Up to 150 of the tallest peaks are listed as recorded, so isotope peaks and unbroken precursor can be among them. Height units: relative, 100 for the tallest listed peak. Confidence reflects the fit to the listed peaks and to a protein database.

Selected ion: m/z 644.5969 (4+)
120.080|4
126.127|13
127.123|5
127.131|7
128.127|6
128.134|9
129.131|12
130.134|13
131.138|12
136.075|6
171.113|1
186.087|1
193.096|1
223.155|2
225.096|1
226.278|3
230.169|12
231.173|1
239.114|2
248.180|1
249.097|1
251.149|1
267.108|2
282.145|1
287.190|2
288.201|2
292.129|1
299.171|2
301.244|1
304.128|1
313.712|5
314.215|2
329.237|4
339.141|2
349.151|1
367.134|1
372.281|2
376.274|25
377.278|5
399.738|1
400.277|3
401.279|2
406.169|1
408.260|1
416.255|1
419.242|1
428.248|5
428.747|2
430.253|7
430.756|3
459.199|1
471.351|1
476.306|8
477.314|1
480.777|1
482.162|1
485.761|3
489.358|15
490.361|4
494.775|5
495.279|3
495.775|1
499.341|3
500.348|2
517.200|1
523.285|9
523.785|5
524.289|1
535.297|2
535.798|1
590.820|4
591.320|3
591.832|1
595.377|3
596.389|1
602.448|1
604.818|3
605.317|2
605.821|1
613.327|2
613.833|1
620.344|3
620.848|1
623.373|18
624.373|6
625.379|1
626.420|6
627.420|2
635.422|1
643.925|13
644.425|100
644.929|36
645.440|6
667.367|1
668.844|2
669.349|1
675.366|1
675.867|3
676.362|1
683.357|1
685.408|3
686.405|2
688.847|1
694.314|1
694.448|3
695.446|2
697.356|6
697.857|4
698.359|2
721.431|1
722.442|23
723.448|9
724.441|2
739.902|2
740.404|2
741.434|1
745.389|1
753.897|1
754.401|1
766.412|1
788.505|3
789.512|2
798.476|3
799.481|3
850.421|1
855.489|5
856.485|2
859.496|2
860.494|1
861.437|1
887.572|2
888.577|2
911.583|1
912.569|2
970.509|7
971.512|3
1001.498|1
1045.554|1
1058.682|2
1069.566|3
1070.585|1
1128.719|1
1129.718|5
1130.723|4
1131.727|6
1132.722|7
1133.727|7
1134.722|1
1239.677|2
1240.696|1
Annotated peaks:
* 376.274 = y1 +K[+229.1629]
* 489.358 = y2 +I
* 626.420 = y3 +H
* 313.712 = y3^2
* 741.434 = y4 +D
* 798.476 = y5 +G
* 399.738 = y5^2
* 855.489 = y6 +G
* 428.248 = y6^2
* 970.509 = y7 +D
* 485.761 = y7^2
* 1069.566 = y8 +V
* 535.297 = y8^2
* 591.832 = y9^2 +L
* 1239.677 = y10 +G
* 620.344 = y10^2
* 329.237 = b1 +[+229.1629]-V
* 476.306 = b2 +F
* 623.373 = b3 +F
* 722.442 = b4 +V
* 859.496 = b5 +H
* 430.253 = b5^2
* 494.775 = b6^2 +E
* 1045.554 = b7 +G
* 523.285 = b7^2
* 604.818 = b8^2 +Y
* 668.844 = b9^2 +Q
* 697.356 = b10^2 +G
* 753.897 = b11^2 +L
* 471.351 = y2-18
* 419.242 = y6-18^2
* 675.366 = y11-18^2
* 675.867 = y11-17^2
* 850.421 = y14-17^2
* 688.847 = b10-17^2
* 745.389 = b11-17^2
* 301.244 = a1
* 595.377 = a3
* 694.448 = a4
* 171.113 = internal GL
* 186.087 = internal QG
* 223.155 = internal HI-28
* 239.114 = internal HE-28
* 249.097 = internal HE-18
* 251.149 = internal HI
* 267.108 = internal HE
* 292.129 = internal YQ
* 299.171 = internal QGL
* 349.151 = internal GYQ
* 367.134 = internal GGDH
* 406.169 = internal GYQG
* 120.080 = Imm-F
* 136.075 = Imm-Y
* 230.169 = whole tag
* 126.127 = reporter ion
* 127.123 = reporter ion
* 127.131 = reporter ion
* 128.127 = reporter ion
* 128.134 = reporter ion
* 129.131 = reporter ion
* 130.134 = reporter ion
* 131.138 = reporter ion
* 231.173 = whole tag isotope
* 314.215 = y3^2 isotope
* 377.278 = y1 isotope
* 428.747 = y6^2 isotope
* 430.756 = b5^2 isotope
* 490.361 = y2 isotope
* 495.279 = b6^2 isotope
* 523.785 = b7^2 isotope
* 524.289 = b7^2 2nd isotope
* 535.798 = y8^2 isotope
* 605.317 = b8^2 isotope
* 605.821 = b8^2 2nd isotope
* 620.848 = y10^2 isotope
* 624.373 = b3 isotope
* 625.379 = b3 2nd isotope
* 627.420 = y3 isotope
* 669.349 = b9^2 isotope
* 676.362 = y11-17^2 isotope
* 695.446 = a4 isotope
* 697.857 = b10^2 isotope
* 698.359 = b10^2 2nd isotope
* 723.448 = b4 isotope
* 754.401 = b11^2 isotope
* 799.481 = y5 isotope
* 856.485 = y6 isotope
* 860.494 = b5 isotope
* 971.512 = y7 isotope
Likeliest peptide: [+229.1629]-VFFVHEGYQGLVDGGDHIK[+229.1629]
Probability correct: 99%
Other candidates: n/a
PTMs: a TMT 6/10/11-plex tag on the N-terminus and a TMT 6/10/11-plex tag on K19 | Chemical formula: C114[13C]8H181N27[15N]2O32 | Calculated monoisotopic mass: 2574.3637 Da | Precursor error: -2.0 ppm | Cleavages seen: 18 of 18 | Source protein: ATP-dependent 6-phosphofructokinase, muscle type (PFKM, P08237) | Residues: 48-66 | Protein's organism: Homo sapiens

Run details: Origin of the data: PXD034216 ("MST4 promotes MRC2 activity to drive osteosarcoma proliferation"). The specimen is from Homo sapiens. Sample details: strain: SaOS-2; material: osteosarcoma cells; tmt mix: MST4 overexpression and empty vector control, three replicates each. Protease used: trypsin. These are HCD spectra acquired on Orbitrap Fusion.